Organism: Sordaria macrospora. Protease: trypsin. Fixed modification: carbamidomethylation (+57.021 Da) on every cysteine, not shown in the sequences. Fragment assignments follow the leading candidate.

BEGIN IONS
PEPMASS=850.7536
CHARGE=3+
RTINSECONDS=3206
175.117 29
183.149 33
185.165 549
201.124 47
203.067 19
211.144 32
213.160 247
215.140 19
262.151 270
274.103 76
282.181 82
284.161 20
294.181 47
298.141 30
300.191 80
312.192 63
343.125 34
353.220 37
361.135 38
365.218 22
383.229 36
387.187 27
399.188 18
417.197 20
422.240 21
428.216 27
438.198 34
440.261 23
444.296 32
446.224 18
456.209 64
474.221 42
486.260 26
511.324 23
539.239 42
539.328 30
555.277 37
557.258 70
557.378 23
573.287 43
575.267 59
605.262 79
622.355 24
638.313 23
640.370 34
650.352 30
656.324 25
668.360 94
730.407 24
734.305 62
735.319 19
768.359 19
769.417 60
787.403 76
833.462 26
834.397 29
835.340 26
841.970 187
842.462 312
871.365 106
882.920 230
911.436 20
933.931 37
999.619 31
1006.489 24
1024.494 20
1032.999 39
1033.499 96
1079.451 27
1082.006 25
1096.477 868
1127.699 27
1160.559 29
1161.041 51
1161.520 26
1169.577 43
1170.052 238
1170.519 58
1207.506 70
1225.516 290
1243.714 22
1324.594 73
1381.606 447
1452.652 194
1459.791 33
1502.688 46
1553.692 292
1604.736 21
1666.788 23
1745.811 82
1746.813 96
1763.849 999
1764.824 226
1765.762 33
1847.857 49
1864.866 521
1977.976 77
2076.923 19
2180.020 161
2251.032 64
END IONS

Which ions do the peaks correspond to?
175.12	y1+ +R
262.15	y2+ +S
605.26	y5+ +NND
734.31	y6+ +E
871.37	y7+ +H
1096.48	y9+ +PQ
1225.52	y10+ +E
1324.59	y11+ +V
1381.61	y12+ +G
1452.65	y13+ +A
1553.69	y14+ +T
1666.79	y15+ +L
1763.85	y16+ +P
1864.87	y17+ +T
1977.98	y18+ +L
1033.00	y19++ +S
2180.02	y20+ +D
2251.03	y21+ +A
213.16	b2+ +VI
300.19	b3+ +S
486.26	b5+ +AD
573.29	b6+ +S
1079.45	y9-NH3+
1207.51	y10-H2O+
1745.81	y16-H2O+
1746.81	y16-NH3+
1847.86	y17-NH3+
1024.49	y19-NH3++
1082.01	y20-NH3++
1160.56	y22-H2O++
1161.04	y22-NH3++
282.18	b3-H2O+
353.22	b4-H2O+
555.28	b6-H2O+
668.36	b7-H2O+
769.42	b8-H2O+
185.17	a2+
183.15	PL-CO internal
201.12	IS internal
203.07	DS internal
211.14	PL internal
215.14	LT internal
274.10	SAD internal
294.18	LTP-H2O internal
312.19	LTP internal
361.14	SADS internal
383.23	PLTA internal
387.19	ISAD internal
417.20	DSLT internal

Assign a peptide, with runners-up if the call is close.
1. VISADSLTPLTAGVEPQHENNDSR - 99%

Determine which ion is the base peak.
m/z 1763.849 is assigned as y16+, that is, the last 16 residues (PLTAGVEPQHENNDSR), charge 1+.

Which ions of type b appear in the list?
b2, b3, b5 and b6.

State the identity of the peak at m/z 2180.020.
The peak at m/z 2180.020 is assigned to y20+, which represents the last 20 residues (DSLTPLTAGVEPQHENNDSR), charge 1+.